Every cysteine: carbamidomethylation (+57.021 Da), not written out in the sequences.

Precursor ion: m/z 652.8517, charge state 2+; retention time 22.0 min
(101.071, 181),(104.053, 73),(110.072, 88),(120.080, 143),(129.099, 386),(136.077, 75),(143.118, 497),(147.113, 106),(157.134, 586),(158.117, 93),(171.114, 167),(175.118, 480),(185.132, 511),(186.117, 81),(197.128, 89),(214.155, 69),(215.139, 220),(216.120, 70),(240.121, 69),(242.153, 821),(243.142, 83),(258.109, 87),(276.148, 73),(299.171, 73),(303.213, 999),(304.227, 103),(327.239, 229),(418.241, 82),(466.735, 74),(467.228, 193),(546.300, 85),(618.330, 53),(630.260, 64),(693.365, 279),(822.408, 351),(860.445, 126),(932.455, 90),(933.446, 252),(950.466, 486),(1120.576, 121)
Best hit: LAGIQEFQDKR, probability 0.99
Elemental formula: C57H93N17O18
Theoretical neutral mass: 1303.6884 Da
Precursor error: +0.3 ppm
Intensity explained: 70%
Cleavages seen: 9 of 10
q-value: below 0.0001
Protein: Synaptojanin-1 (Synj1, Q8CHC4)
Position in protein: 568-578
Observed mass: 1303.689 Da
Stretches of unproven order: L1-A2
Matched peaks:
(101.071, 181) [Imm-Q],(104.053, 73) [unknown],(110.072, 88) [unknown],(120.080, 143) [Imm-F],(129.099, 386) [unknown],(136.077, 75) [unknown],(143.118, 497) [internal GI-CO],(147.113, 106) [unknown],(157.134, 586) [a2],(158.117, 93) [unknown],(171.114, 167) [internal GI],(175.118, 480) [y1],(185.132, 511) [unknown],(186.117, 81) [unknown],(197.128, 89) [unknown],(214.155, 69) [a3],(215.139, 220) [unknown],(216.120, 70) [unknown],(240.121, 69) [unknown],(242.153, 821) [b3],(243.142, 83) [unknown],(258.109, 87) [internal QE],(276.148, 73) [unknown],(299.171, 73) [internal GIQ],(303.213, 999) [y2],(304.227, 103) [unknown],(327.239, 229) [unknown],(418.241, 82) [y3],(466.735, 74) [y7-H2O^2],(467.228, 193) [y7-NH3^2],(546.300, 85) [y4],(618.330, 53) [unknown],(630.260, 64) [unknown],(693.365, 279) [y5],(822.408, 351) [y6],(860.445, 126) [unknown],(932.455, 90) [y7-H2O],(933.446, 252) [y7-NH3],(950.466, 486) [y7],(1120.576, 121) [y9]

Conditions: Sampled organism(s): Mus musculus. The study asks how diabetes changes the retinal proteome and O-glycoproteome in mice. Retinas from streptozotocin-induced diabetic and vehicle-treated control mice were taken 12 weeks after injection and analysed by global GeLC-MS/MS proteomics, with a separate O-glycan enriched workflow. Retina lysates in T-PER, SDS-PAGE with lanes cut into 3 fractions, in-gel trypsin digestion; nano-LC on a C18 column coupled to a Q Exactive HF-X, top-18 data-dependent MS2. The sample: strain: C57BL/6J; material: retina; extract: global proteome (no glycan enrichment). Digestion was done with trypsin.